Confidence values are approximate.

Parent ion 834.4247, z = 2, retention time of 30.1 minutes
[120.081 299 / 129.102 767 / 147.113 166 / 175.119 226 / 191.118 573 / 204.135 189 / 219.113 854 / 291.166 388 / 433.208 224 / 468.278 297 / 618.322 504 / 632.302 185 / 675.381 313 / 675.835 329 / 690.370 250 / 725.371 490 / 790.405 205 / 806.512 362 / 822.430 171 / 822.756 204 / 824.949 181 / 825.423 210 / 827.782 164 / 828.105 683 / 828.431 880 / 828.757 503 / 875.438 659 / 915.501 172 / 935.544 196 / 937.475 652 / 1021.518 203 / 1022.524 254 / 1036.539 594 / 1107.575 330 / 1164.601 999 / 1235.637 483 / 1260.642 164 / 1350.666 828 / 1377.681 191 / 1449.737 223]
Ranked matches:
#1 AFVDAGAVFDREVSGK [99%]
Modifications: none; Share of listed intensity explained: 64%; Cleavages seen: 12 of 15; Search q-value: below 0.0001; Source protein: Uncharacterized protein (Amuc_1786, B2UMP8); Protein's organism: Akkermansia muciniphila; Residues whose order the peaks leave open: A1-F2, R11-V13
Assigned peaks:
[120.081 299 = imm F / 129.102 767 = y1-H2O / 147.113 166 = y1 / 175.119 226 = ? / 191.118 573 = a2 / 204.135 189 = y2 / 219.113 854 = b2 / 291.166 388 = y3 / 433.208 224 = b4 / 468.278 297 = ? / 618.322 504 = y12++ / 632.302 185 = b7 / 675.381 313 = y6 / 675.835 329 = y13++ / 690.370 250 = ? / 725.371 490 = y14++ / 790.405 205 = y7 / 806.512 362 = ? / 822.430 171 = ? / 822.756 204 = ? / 824.949 181 = ? / 825.423 210 = prec-H2O++ / 827.782 164 = ? / 828.105 683 = ? / 828.431 880 = ? / 828.757 503 = ? / 875.438 659 = ? / 915.501 172 = ? / 935.544 196 = ? / 937.475 652 = y8 / 1021.518 203 = ? / 1022.524 254 = ? / 1036.539 594 = y9 / 1107.575 330 = y10 / 1164.601 999 = y11 / 1235.637 483 = y12 / 1260.642 164 = ? / 1350.666 828 = y13 / 1377.681 191 = b13 / 1449.737 223 = y14]

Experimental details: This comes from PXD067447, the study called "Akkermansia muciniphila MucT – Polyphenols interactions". The specimen is from Akkermansia muciniphila ATCC BAA-835. Recorded for this sample: strain: MucT (ATCC BAA-835); material: cells; medium: basal medium; treatment: vehicle control; time: 21 h. The enzyme used for digestion was trypsin. Fragment spectra were generated by HCD and measured on Orbitrap Exploris 480.